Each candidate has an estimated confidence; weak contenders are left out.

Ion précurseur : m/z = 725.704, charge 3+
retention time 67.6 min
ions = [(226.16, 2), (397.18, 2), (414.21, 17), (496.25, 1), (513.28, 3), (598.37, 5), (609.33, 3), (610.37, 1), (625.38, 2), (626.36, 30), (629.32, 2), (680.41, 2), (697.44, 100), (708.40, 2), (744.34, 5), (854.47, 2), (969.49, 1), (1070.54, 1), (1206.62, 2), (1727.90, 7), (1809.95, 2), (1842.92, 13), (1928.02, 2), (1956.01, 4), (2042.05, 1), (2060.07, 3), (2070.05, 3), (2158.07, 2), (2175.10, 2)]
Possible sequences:
1. DPNRFNPKTFFILHDINS (highly likely)
Modified residues: none
Chemical formula: C100H147N27O28
Theoretical neutral mass: 2174.0909 Da
Matched intensity: 20%
Bonds covered: 8 of 17
Protein match: Nucleobindin-1 (NUCB1, Q02818)
Location: 239-256
Stretches of unproven order: P2-N6, P7-K8, F10-H14
Annotated peaks:
- b15+, 1842.92
- b14+, 1727.90
- b6+, 744.34
- b16+, 1956.01
- b17+, 2070.05
- y17+, 2060.07
- prec+, 2175.10
- a16+, 1928.02
- y10+, 1206.62
- y17-H2O+, 2042.05
- b8+, 969.49
- b9+, 1070.54

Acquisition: The study's record names Homo sapiens and Human immunodeficiency virus 1. Conditions of this sample: strain: CD4.221-C*12:02; material: B lymphoblastoid cells; treatment: HIV-1 NL4-3 PolV472A infection; genotype: virus Pol V472A mutant; time: 3 days post infection; extract: HLA class I peptides (W6/32 immunoprecipitation); fraction: even fraction pool. The peptides under study were measured in the absence of a protease digestion step. MS/MS acquired on Q Exactive HF.